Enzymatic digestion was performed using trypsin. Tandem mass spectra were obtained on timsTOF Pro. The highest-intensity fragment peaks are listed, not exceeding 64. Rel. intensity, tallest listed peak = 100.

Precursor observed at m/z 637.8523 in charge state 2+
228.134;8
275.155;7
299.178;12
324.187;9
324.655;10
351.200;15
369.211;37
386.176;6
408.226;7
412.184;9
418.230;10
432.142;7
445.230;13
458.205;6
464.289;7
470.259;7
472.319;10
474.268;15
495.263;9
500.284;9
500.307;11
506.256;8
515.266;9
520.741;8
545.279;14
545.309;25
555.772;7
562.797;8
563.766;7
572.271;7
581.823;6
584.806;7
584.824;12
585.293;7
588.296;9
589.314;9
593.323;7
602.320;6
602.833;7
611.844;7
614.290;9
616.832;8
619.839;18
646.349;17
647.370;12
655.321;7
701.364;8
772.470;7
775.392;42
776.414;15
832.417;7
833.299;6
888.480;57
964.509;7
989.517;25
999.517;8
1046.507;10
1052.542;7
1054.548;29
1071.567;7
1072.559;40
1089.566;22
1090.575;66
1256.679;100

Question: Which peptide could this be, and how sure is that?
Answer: ALTTLETAQAAGK, very strong

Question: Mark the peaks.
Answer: 369.211 = b4-H2O | 445.230 = int(TTLE) | 474.268 = y5 | 495.263 = y10 2+ | 500.307 = b5 | 545.309 = y6 | 593.323 = y12-H2O 2+ | 646.349 = y7 | 775.392 = y8 | 888.480 = y9 | 989.517 = y10 | 1054.548 = b11-NH3 | 1071.567 = b11 | 1072.559 = y11-H2O | 1090.575 = y11

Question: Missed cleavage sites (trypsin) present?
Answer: There are none.

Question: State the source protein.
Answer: Probable potassium transport system protein Kup (kup, B8GXM1), residues 300 to 312.

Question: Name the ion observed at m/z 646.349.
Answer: m/z: 646.349 | Ion: y7 | Description: the last 7 residues (TAQAAGK), charge 1+

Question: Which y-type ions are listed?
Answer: y5, y6, y7, y8, y9, y10 and y11.